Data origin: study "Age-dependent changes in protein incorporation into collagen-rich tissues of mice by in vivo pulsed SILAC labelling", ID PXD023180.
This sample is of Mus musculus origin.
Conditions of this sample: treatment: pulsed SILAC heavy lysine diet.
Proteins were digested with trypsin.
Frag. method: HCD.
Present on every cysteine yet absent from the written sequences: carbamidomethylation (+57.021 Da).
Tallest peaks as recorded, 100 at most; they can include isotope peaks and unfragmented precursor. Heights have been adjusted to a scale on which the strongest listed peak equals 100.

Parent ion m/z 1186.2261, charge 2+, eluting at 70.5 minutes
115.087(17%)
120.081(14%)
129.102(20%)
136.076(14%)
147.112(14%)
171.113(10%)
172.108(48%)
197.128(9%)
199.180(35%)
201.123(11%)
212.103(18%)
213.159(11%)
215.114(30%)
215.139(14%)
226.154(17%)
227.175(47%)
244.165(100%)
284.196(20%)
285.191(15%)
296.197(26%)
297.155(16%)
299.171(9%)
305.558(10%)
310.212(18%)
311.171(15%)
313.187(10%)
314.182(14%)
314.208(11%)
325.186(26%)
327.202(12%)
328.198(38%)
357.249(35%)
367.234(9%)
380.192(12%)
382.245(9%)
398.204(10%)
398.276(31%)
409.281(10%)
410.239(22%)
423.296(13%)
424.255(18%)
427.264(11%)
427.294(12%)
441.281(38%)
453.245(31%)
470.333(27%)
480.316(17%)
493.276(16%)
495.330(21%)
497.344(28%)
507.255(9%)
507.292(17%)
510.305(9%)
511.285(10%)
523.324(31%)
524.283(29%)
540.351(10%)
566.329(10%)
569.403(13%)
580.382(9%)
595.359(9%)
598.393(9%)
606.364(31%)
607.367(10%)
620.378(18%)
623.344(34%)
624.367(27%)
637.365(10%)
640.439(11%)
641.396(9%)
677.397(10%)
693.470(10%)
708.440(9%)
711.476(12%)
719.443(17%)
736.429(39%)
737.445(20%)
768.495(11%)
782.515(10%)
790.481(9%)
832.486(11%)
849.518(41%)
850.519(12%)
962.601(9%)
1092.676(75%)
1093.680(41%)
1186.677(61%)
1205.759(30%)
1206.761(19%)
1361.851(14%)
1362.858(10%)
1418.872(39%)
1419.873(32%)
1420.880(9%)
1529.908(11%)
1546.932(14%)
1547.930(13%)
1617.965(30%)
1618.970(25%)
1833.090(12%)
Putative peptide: LLGR(+0.98)VTIAQGGVLPNIQAVLLPK
ID confidence: probable
Modified residues: citrullination on R4
Calculated monoisotopic mass: 2370.4363 Da
Matched intensity: 55%
Backbone bonds with an ion: 18 of 22
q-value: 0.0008
Neutral mass: 2370.438 Da
Order not shown by the fragments: G11-V12, P14-I16
Annotated peaks: 129.102 y1-H2O, 147.112 y1, 199.180 a2, 226.154 y2-H2O, 227.175 b2, 244.165 y2, 284.196 b3, 296.197 int(VTI-H2O), 299.171 int(QAV), 310.212 int(VLP), 313.187 int(IAQ), 314.182 int(GR(+0.98)V), 314.208 int(VTI), 325.186 int(LPN), 327.202 int(GGVL), 328.198 int(LGR(+0.98)), 357.249 y3, 367.234 int(GVLP), 423.296 int(VLLP), 424.255 b4-NH3, 427.264 int(LGR(+0.98)V), 441.281 b4, 453.245 int(PNIQ), 470.333 y4, 523.324 b5-NH3, 524.283 int(PNIQA), 540.351 b5, 569.403 y5, 624.367 b6-NH3, 640.439 y6, 641.396 b6, 768.495 y7, 1092.676 y10, 1093.680 y10+i, 1205.759 y11, 1206.761 y11+i, 1361.851 y13, 1362.858 y13+i, 1418.872 y14, 1419.873 y14+i, 1420.880 y14+2i, 1529.908 y15-NH3, 1546.932 y15, 1547.930 y15+i, 1617.965 y16, 1618.970 y16+i